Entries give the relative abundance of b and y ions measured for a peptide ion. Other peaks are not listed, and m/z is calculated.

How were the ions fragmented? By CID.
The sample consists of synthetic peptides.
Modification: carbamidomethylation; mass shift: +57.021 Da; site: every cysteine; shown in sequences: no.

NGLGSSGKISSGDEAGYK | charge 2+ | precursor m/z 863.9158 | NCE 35
367.20[18][y3] 407.72[18][b9^2] 438.23[36][y4] 457.20[18][y9^2] 513.74[55][y10^2]
516.24[18][b6] 567.28[55][y5] 573.26[18][b7] 606.30[36][y12^2] 645.30[18][b14^2]
649.81[45][y13^2] 680.82[27][b15^2] 682.30[36][y6] 693.33[27][y14^2] 701.36[27][b8]
709.33[9][b16^2] 721.84[64][y15^2] 739.33[27][y7] 778.38[55][y16^2] 790.86[45][b17^2]
806.89[36][y17^2] 814.44[55][b9] 826.36[55][y8] 913.39[100][y9] 988.51[9][b11]
1026.47[55][y10] 1154.57[18][y11] 1160.55[36][b13] 1211.59[55][y12] 1289.60[27][b14]
1298.62[18][y13] 1417.66[9][b16] 1442.68[36][y15] 1580.72[9][b17]

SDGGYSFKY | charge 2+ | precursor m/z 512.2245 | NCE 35
182.08[48][y1] 203.07[40][b2] 260.09[6][b3] 310.18[29][y2] 317.11[6][b4]
354.17[1][y5^2] 411.20[23][y7^2] 421.69[17][b8^2] 457.24[21][y3] 468.71[2][y8^2]
480.17[28][b5] 544.28[73][y4] 567.20[7][b6] 707.34[24][y5] 714.27[26][b7]
764.36[11][y6] 821.38[100][y7] 842.37[73][b8] 936.41[2][y8]

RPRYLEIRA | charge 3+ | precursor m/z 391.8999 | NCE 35
205.63[19][b3^2] 254.16[6][b2] 287.17[6][b4^2] 343.71[6][b5^2] 359.24[75][y3]
382.72[31][y6^2] 408.23[100][b6^2] 464.77[19][b7^2] 488.28[31][y4] 509.30[75][y8^2]
601.37[6][y5] 764.43[6][y6]

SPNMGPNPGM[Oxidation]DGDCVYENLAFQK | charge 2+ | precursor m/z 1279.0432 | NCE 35
422.24[13][y3] 430.18[4][b4] 487.20[4][b5] 493.28[17][y4] 584.25[1][b6]
606.36[11][y5] 698.29[34][b7] 720.40[21][y6] 722.33[1][y12^2] 779.85[1][y13^2]
795.35[3][b8] 849.45[25][y7] 852.37[2][b9] 853.36[2][y14^2] 930.40[54][y16^2]
987.42[5][y17^2] 999.40[11][b10] 1012.51[54][y8] 1035.95[59][y18^2] 1064.46[82][y19^2]
1111.58[9][y9] 1114.43[44][b11] 1129.98[65][y20^2] 1171.45[2][b12] 1187.00[100][y21^2]
1235.53[13][y22^2] 1271.61[5][y10] 1286.48[2][b13] 1386.64[7][y11] 1443.66[76][y12]
1446.51[5][b14] 1545.58[17][b15] 1558.68[33][y13] 1705.72[8][y14] 1708.64[10][b16]
1762.74[5][y15] 1837.68[8][b17] 1859.79[95][y16] 1951.73[7][b18] 1973.84[3][y17]

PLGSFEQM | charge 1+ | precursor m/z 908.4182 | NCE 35
268.17[5][b3] 278.12[4][y2] 355.20[10][b4] 407.16[3][y3] 502.27[18][b5]
554.23[7][y4] 631.31[68][b6] 641.26[4][y5] 698.28[15][y6] 759.37[100][b7]
811.37[10][y7]

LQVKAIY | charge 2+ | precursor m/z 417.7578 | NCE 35
182.08[49][y1] 242.15[51][b2] 295.17[3][y2] 327.22[6][b6^2] 341.22[10][b3]
361.22[5][y6^2] 366.20[1][y3] 494.30[15][y4] 540.35[4][b5] 593.37[100][y5]
653.43[84][b6] 721.42[5][y6]

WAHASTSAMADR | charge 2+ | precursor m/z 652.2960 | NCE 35
395.18[10][b3] 466.22[8][b4] 492.22[3][y4] 523.74[100][y10^2] 553.25[3][b5]
559.26[7][y11^2] 563.26[6][y5] 741.33[1][b7] 751.34[6][y7] 812.37[1][b8]
838.37[29][y8] 909.41[23][y9] 943.41[1][b9] 1046.47[4][y10] 1129.47[3][b11]

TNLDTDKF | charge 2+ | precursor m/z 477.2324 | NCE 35
166.09[41][y1] 216.10[63][b2] 294.18[15][y2] 329.18[24][b3] 369.69[3][y6^2]
394.69[84][b7^2] 409.21[11][y3] 426.71[22][y7^2] 444.21[13][b4] 510.26[34][y4]
545.26[5][b5] 625.28[72][y5] 660.28[13][b6] 738.37[100][y6] 788.38[35][b7]
852.41[4][y7]